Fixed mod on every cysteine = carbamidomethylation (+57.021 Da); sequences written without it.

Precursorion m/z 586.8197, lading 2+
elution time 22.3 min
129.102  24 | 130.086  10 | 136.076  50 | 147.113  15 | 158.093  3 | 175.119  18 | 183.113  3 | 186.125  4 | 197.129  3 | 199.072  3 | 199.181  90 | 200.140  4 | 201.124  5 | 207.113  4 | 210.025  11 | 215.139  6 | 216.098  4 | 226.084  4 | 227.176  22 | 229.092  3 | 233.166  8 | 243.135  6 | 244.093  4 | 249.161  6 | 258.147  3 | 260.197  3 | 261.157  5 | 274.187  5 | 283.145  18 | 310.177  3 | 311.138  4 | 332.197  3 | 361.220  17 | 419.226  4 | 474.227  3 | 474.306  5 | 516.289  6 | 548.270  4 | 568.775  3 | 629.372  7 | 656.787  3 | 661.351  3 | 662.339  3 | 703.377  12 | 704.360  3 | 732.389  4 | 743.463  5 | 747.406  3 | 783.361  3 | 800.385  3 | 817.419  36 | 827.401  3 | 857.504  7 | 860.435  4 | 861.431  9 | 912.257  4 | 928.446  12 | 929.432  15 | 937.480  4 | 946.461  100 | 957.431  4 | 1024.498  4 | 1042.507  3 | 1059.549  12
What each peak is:
* 175.119 = y1 +R
* 274.187 = y2 +V
* 361.220 = y3 +S
* 474.306 = y4 +I
* 703.377 = y6 +DN
* 817.419 = y7 +N
* 946.461 = y8 +E
* 1059.549 = y9 +I
* 227.176 = b2 +LI
* 158.093 = y1-NH3
* 800.385 = y7-NH3
* 928.446 = y8-H2O
* 929.432 = y8-NH3
* 1042.507 = y9-NH3
* 199.181 = a2
* 183.113 = int. IS-H2O
* 201.124 = int. IS
* 215.139 = int. IE-CO
* 216.098 = int. EN-CO
* 226.084 = int. EN-H2O
* 243.135 = int. IE
* 244.093 = int. EN
Peptide matches:
1. LIENDNISVR [99%]
Modifications: none
Monoisotopic mass: 1171.6197 Da
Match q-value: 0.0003
Probable second peptide in the scan: FYEALESANK [z=2] - y1 147.113, y2 261.157, b2 311.138, y4 419.226, y5 548.270, y6 661.351, y7 732.389, y8 861.431, y9 1024.498

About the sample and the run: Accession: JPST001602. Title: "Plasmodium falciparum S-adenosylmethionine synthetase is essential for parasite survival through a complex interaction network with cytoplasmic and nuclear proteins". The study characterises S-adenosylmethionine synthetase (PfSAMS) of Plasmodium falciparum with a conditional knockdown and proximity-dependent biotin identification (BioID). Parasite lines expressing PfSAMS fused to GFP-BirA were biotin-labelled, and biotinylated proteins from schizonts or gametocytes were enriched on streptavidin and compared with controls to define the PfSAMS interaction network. Sample conditions: organism: Plasmodium falciparum; strain: NF54; extract: streptavidin pull-down of biotinylated proteins; method: nanoLC-MS/MS Orbitrap Exploris 480 DDA positive mode. The protease here was trypsin. Method used for fragmentation: HCD.